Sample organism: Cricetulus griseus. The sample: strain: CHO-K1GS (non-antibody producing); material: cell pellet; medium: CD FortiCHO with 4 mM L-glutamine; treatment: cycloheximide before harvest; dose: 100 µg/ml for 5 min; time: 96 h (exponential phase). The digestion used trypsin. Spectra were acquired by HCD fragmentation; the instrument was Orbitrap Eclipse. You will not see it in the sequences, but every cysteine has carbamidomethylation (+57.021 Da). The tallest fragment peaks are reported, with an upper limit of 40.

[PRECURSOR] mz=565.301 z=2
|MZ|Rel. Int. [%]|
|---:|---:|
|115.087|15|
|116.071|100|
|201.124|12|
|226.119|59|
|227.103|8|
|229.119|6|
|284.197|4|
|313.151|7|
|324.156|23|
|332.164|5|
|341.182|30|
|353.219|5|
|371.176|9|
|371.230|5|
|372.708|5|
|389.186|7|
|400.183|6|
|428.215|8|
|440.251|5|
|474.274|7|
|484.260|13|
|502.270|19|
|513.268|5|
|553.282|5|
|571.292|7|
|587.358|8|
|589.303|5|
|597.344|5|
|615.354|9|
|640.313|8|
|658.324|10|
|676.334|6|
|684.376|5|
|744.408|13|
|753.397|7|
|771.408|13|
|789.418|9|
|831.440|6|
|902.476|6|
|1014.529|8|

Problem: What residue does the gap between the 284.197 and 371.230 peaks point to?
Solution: Gap of 87.033 observed, consistent with residue mass 87.032 for serine (S).

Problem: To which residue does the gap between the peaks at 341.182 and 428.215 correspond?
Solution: Peak-to-peak difference 87.033; matches serine (S), residue mass 87.032.

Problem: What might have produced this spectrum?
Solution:
- LGISMLSSPQP (confidence 99%)

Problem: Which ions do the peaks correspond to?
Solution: y1 (116.071), internal-IS (201.124), y2-H2O (226.119), y2-NH3 (227.103), b3 (284.197), internal-SPQ (313.151), y3-NH3 (324.156), internal-ISM (332.164), y3 (341.182), b4-H2O (353.219), b4 (371.230), internal-GISM (389.186), internal-SSPQ (400.183), y4 (428.215), a5 (474.274), b5-H2O (484.260), b5 (502.270), a6 (587.358), b6-H2O (597.344), b6 (615.354), b7-H2O (684.376), b8-H2O (771.408), b8 (789.418), b10 (1014.529)